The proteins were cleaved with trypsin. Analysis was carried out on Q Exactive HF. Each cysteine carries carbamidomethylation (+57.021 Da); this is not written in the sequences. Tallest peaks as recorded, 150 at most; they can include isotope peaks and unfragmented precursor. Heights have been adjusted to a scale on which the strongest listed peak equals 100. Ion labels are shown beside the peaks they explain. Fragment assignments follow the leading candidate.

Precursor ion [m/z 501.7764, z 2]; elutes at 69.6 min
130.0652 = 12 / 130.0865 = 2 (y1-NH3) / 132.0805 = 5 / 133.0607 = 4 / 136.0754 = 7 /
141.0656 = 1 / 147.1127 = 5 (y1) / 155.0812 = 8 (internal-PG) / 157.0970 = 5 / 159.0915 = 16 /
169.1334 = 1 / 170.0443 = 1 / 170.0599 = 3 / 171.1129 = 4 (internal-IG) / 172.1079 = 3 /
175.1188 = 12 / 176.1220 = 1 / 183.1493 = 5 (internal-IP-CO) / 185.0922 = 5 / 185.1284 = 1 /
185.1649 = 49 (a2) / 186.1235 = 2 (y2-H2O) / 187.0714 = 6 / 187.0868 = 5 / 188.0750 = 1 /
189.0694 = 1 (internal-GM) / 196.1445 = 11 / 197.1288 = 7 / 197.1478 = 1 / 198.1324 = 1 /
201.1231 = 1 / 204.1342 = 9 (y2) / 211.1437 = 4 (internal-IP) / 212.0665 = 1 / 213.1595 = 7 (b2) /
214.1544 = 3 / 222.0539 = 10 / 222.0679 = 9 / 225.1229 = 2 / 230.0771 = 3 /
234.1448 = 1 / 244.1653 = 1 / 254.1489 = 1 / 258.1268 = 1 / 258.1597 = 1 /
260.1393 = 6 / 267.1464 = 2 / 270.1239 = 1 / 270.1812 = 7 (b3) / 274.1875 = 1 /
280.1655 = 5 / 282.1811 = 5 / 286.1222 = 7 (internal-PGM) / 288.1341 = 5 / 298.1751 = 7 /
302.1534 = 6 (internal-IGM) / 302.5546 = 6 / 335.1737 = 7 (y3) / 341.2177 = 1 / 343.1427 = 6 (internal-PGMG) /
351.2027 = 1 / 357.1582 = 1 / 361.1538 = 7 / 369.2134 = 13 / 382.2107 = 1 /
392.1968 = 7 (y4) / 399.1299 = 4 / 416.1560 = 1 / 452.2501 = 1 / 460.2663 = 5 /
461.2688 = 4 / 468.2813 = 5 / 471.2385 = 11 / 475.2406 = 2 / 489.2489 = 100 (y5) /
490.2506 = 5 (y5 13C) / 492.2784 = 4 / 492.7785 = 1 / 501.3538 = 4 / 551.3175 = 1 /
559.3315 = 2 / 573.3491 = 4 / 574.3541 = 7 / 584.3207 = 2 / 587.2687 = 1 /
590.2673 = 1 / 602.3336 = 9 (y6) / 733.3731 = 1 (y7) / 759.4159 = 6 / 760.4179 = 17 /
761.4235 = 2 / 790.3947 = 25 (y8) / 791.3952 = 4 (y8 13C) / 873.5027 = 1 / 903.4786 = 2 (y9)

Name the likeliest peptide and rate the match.
1. VIGMIPGMGK (99%)